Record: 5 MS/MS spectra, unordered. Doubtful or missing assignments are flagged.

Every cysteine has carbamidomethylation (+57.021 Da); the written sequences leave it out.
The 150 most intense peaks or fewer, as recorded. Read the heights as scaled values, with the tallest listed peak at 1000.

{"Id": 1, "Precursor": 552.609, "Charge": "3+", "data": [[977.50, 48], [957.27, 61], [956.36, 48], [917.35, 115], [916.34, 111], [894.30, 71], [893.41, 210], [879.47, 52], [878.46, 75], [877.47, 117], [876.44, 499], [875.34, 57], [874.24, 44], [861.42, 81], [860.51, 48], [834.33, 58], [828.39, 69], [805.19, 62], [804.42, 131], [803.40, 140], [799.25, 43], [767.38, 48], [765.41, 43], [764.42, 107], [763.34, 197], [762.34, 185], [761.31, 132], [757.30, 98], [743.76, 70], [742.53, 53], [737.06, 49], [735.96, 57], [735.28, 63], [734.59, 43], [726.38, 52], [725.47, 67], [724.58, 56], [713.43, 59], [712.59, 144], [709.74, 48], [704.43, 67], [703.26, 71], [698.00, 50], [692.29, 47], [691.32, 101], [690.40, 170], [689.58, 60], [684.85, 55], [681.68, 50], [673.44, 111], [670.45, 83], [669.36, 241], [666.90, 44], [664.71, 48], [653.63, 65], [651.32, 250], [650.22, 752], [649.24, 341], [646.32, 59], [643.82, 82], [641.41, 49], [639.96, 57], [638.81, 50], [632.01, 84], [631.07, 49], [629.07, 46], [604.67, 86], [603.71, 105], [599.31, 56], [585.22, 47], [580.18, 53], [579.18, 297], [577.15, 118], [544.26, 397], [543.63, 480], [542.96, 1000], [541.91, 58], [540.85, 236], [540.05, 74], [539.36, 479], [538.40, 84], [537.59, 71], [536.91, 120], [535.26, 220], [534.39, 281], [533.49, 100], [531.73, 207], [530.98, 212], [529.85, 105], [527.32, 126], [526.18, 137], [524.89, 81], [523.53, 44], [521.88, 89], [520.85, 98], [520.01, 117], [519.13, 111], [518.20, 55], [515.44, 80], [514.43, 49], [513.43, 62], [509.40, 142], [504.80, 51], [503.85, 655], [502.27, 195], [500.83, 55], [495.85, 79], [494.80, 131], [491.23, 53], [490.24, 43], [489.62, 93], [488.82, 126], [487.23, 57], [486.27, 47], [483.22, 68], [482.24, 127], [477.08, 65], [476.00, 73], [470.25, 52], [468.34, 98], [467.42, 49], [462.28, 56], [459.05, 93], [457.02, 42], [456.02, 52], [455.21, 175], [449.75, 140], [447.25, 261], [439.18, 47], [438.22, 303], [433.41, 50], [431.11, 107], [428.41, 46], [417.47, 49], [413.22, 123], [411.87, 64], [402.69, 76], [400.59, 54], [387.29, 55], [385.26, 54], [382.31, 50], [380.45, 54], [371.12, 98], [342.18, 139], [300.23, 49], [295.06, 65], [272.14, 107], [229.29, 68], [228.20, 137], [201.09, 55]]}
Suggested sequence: unidentified

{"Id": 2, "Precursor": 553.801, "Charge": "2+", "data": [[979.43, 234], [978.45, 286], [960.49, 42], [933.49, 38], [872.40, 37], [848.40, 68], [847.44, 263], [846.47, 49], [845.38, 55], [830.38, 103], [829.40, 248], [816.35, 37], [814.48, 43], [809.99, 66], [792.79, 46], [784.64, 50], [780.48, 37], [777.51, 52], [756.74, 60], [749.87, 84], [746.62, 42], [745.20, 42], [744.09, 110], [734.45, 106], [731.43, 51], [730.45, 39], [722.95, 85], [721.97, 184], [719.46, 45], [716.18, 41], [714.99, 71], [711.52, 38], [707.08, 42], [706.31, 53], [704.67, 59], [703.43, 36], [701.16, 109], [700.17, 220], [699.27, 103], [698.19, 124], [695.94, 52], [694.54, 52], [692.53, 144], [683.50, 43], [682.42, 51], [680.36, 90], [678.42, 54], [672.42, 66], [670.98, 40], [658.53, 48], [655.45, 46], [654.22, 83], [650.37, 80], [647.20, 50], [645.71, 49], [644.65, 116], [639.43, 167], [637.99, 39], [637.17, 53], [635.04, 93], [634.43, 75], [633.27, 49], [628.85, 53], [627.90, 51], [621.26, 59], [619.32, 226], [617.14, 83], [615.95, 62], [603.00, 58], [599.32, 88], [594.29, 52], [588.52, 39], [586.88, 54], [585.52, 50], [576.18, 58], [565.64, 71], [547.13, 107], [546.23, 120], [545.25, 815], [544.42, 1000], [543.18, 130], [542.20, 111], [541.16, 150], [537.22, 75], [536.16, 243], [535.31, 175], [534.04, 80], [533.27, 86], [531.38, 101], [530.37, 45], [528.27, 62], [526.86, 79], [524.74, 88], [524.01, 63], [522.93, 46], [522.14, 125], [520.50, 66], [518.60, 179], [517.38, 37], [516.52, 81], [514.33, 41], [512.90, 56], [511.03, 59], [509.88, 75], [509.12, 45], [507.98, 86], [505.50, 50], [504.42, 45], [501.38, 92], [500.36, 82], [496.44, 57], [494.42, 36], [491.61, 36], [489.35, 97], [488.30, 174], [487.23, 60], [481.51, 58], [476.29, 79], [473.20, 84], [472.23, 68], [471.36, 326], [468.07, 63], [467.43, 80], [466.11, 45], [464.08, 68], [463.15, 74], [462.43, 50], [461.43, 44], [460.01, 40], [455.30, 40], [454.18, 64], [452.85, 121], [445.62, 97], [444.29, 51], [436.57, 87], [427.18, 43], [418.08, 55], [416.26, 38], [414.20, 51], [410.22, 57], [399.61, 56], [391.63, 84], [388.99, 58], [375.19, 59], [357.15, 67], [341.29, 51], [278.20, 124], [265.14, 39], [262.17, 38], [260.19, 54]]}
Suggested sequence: KMLDVLEMK [highly likely, 90%]
Share of listed intensity explained: 19%; Backbone bonds with an ion: 5 of 8; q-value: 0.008
Peak labels:
mz,ion
278.20,y2
488.30,b4
544.42,precursor-H2O^2
619.32,y5
682.42,b6-H2O
734.45,y6
829.40,b7
847.44,y7
848.40,y7 isotope
978.45,y8

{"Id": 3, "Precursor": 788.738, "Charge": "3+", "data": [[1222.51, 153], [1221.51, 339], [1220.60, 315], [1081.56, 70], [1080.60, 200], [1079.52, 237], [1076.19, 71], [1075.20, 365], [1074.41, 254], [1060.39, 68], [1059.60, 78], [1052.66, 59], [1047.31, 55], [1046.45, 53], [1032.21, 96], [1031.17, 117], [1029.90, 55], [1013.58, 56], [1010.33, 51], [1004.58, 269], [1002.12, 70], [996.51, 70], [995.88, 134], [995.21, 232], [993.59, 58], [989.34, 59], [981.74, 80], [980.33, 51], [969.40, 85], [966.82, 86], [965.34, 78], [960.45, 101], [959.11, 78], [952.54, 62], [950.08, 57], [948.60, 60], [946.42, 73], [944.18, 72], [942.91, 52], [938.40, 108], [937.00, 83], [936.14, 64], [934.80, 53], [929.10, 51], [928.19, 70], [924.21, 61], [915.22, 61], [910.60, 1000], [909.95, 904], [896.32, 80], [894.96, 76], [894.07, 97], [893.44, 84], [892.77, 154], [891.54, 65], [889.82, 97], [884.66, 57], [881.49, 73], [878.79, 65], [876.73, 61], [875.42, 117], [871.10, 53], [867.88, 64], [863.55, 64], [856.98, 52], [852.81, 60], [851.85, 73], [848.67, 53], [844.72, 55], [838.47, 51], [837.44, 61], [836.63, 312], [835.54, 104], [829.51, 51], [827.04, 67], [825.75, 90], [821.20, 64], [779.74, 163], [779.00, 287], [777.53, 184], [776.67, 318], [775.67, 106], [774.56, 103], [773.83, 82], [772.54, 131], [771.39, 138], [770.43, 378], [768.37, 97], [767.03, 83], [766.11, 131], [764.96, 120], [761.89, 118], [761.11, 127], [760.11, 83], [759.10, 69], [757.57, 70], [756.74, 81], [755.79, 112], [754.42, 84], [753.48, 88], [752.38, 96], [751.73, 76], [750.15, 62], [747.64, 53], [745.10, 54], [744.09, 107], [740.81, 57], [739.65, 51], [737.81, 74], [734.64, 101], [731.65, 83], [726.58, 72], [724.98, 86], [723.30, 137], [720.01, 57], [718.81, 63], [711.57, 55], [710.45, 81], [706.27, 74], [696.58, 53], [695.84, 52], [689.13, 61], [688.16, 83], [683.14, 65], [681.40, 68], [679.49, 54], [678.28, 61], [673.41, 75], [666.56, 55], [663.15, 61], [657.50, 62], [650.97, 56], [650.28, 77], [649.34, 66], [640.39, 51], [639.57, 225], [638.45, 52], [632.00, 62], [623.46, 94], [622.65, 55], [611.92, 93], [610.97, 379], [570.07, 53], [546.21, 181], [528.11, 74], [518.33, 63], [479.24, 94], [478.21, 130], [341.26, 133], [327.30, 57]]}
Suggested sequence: no reliable match

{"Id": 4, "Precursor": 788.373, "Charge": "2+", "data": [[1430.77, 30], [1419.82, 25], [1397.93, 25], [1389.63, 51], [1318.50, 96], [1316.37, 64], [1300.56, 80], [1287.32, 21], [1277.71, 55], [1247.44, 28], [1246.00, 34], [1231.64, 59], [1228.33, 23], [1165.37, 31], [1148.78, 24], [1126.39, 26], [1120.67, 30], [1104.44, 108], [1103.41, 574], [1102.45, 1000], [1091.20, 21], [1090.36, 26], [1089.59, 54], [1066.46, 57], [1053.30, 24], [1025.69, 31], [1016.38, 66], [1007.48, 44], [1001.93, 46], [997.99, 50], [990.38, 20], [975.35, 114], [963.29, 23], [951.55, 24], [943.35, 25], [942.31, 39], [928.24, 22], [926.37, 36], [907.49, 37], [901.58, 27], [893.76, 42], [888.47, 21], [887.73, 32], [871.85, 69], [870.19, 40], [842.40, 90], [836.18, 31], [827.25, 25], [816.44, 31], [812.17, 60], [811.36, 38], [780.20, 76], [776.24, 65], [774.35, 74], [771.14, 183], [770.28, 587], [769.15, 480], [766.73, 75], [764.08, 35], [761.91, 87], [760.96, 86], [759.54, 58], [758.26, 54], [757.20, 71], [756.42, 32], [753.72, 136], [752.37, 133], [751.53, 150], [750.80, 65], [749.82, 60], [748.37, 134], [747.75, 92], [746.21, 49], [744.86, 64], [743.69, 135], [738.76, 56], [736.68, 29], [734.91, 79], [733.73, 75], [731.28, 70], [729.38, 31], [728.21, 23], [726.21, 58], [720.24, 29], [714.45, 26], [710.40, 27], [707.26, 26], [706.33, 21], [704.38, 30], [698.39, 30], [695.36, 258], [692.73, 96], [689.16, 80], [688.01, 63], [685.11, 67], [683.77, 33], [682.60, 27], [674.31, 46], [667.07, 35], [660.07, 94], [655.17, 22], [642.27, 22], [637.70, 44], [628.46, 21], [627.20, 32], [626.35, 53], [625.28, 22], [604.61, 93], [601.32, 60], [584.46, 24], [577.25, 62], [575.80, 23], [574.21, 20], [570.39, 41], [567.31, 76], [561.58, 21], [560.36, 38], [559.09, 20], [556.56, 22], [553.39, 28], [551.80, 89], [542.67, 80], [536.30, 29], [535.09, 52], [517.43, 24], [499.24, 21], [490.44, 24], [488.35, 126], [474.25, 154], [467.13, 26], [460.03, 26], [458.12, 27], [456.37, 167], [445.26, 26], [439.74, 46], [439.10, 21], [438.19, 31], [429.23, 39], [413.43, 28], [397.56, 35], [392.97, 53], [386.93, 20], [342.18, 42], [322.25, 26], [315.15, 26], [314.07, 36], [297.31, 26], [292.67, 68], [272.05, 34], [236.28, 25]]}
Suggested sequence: SVASEPSETSPDEIK [highly likely, 90%]
Share of listed intensity explained: 32%; Backbone bonds with an ion: 5 of 14; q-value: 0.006
Peak labels:
mz,ion
456.37,b5-H2O
474.25,b5
551.80,y10^2
601.32,y5
660.07,y12^2
695.36,y13^2
769.15,b8-H2O
888.47,b9
975.35,b10
1102.45,y10
1103.41,y10 isotope
1300.56,y12-H2O
1318.50,y12
1389.63,y13

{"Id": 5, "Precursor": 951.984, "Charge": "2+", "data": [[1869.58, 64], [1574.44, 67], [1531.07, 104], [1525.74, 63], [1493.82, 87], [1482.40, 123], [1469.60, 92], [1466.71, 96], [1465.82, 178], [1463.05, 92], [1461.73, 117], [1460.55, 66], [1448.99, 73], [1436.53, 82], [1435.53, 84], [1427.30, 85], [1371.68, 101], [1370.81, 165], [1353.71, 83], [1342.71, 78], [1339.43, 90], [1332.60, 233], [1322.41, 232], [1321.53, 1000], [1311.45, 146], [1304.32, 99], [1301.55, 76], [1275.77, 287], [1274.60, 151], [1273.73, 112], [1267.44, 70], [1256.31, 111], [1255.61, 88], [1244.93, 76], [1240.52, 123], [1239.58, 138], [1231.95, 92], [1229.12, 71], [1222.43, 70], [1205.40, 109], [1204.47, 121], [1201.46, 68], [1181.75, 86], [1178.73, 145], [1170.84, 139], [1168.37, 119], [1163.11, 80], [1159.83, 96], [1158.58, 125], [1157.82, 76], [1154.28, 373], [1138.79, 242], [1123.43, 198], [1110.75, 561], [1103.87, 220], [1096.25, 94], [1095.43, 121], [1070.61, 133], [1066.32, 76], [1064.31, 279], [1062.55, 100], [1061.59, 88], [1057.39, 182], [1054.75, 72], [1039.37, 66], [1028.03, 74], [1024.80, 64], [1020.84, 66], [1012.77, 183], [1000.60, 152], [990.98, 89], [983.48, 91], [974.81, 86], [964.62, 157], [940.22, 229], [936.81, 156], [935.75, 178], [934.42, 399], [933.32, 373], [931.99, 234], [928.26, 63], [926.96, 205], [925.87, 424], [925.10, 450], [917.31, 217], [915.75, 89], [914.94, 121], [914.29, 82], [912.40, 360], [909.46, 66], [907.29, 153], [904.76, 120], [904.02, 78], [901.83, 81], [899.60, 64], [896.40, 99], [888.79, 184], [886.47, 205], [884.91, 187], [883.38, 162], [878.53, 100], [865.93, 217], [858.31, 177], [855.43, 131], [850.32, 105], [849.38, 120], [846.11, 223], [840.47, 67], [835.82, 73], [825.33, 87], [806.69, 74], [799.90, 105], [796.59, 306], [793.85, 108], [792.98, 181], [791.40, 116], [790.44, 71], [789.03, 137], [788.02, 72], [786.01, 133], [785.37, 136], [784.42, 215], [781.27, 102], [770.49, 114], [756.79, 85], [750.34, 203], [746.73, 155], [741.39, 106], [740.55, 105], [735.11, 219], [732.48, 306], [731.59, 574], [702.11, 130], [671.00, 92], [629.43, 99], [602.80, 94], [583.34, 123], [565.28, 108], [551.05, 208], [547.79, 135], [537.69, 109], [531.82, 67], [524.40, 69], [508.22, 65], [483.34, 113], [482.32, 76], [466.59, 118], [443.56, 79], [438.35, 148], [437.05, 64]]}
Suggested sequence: VLVVGNPCNTNALICMK [more likely than not, 80%]
Peak labels:
mz,ion
551.05,y4
565.28,b6-NH3
735.11,y6
746.73,y13^2
796.59,y14^2
849.38,y7
933.32,y8-NH3
1064.31,y9
1168.37,b11
1222.43,b12-NH3
1239.58,b12
1240.52,b12 isotope
1321.53,y11
1322.41,y11 isotope
1435.53,y12
1436.53,y12 isotope
1574.44,y14-NH3

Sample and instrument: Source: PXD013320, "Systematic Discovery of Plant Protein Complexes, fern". Taxon: Ceratopteris richardii. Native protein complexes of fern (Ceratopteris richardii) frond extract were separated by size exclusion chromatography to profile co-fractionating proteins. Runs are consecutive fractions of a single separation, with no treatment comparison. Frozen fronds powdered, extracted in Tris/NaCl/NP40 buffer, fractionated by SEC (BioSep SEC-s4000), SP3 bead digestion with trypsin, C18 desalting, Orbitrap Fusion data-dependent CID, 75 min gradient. Sample conditions: run type: fraction series; material: frond extract; extract: native extract, size exclusion chromatography. The digesting enzyme was trypsin. Instrument of acquisition: Orbitrap Fusion. Fragment tolerance: 0.5 m/z.